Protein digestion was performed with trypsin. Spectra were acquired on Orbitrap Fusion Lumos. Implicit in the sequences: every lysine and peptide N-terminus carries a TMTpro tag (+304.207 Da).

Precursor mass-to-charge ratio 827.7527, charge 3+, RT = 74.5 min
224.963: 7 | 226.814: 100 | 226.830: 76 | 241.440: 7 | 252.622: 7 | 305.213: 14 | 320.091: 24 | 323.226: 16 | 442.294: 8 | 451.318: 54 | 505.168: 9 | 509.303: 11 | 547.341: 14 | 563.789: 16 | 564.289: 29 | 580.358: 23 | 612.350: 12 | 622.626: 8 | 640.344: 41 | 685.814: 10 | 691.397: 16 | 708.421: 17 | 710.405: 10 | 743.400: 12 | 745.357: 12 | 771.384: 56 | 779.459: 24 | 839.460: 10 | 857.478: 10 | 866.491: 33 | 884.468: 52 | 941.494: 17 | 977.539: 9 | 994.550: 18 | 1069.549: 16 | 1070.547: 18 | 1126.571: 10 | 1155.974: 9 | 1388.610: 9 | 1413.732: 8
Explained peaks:
m/z 771.384: b4
m/z 451.318: y1
m/z 884.468: b5
m/z 640.344: b3
m/z 866.491: y5
m/z 320.091: int(GM[Oxidation]D)
m/z 779.459: y4
m/z 580.358: y2
m/z 1070.547: b7 M+1
m/z 994.550: y6
m/z 941.494: b6
m/z 708.421: y3
m/z 1069.549: b7
m/z 691.397: y3-NH3
m/z 305.213: whole tag
m/z 612.350: a3
m/z 509.303: b2
m/z 1126.571: b8
Proposed peptides:
1. FGMMLGQGM[Oxidation]DVQSAQEK - 0.99
Mods: oxidation on M9; Chemical formula: C93[13C]14H175N23[15N]4O33S3; Theoretical neutral mass: 2480.2359 Da; Mass error: +0.2 ppm; Bonds covered: 13 of 16; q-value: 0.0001; Stretches of unproven order: F1-G2, M9-V11